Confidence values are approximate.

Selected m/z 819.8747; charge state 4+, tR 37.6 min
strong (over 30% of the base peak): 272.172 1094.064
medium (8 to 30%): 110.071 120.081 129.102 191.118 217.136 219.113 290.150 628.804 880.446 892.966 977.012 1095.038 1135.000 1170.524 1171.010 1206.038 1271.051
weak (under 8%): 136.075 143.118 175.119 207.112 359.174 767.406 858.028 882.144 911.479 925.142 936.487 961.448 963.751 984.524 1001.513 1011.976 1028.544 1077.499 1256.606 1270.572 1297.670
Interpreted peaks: y(1) 175.12 | y(10) 1256.61 | y(10)++ 628.80 | y(16)++ 961.45 | y(17)++ 1011.98 | y(18)++ 1077.50 | y(19)++ 1135.00 | y(20)++ 1170.52 | y(21)++ 1206.04 | y(22)++ 1270.57 | b(2) 219.11 | b(3) 290.15 | b(24)-H2O++ 1271.05 | a(2) 191.12 | imm(H) 110.07 | imm(F) 120.08 | imm(Y) 136.08
Sequence: AFAVGSGFEAADMTGLEHNDPFYMQGCRVR, probability 90%
Chemical formula: C142H210N40O44S3
Monoisotopic mass: 3275.4587 Da
Share of listed intensity explained: 36%
Protein match: Chorismate synthase (aroC, B2UNJ5)
Location: 246-275
Taxon: Akkermansia muciniphila
Precursor neutral mass: 3275.470 Da

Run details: Species of origin: Akkermansia muciniphila ATCC BAA-835. Sample details: strain: MucT (ATCC BAA-835); material: cells; medium: basal medium; treatment: vehicle control; time: 21 h. Proteins were proteolysed with trypsin. Acquisition details: instrument Orbitrap Exploris 480, fragmentation HCD.